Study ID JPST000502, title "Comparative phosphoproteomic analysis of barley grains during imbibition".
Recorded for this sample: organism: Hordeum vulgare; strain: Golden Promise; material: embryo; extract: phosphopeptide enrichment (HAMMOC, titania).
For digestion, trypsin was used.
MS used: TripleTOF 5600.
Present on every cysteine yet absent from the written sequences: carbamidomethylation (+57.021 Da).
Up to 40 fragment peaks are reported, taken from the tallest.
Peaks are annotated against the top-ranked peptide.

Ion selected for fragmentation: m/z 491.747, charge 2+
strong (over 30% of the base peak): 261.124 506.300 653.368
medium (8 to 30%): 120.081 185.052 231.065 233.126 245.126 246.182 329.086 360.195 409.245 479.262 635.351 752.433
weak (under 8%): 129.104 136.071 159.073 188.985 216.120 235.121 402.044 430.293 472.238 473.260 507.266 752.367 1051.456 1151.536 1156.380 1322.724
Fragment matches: 120.081 Imm-F; 129.104 y1-18; 231.065 b2; 246.182 y2; 261.124 internal PY; 360.195 internal PYV; 409.245 y3; 506.300 y4; 507.266 internal VFPY; 653.368 y5; 752.433 y6
Potential peptides:
#1 DDVFPYVK [almost certain]
Formula: C47H67N9O14 | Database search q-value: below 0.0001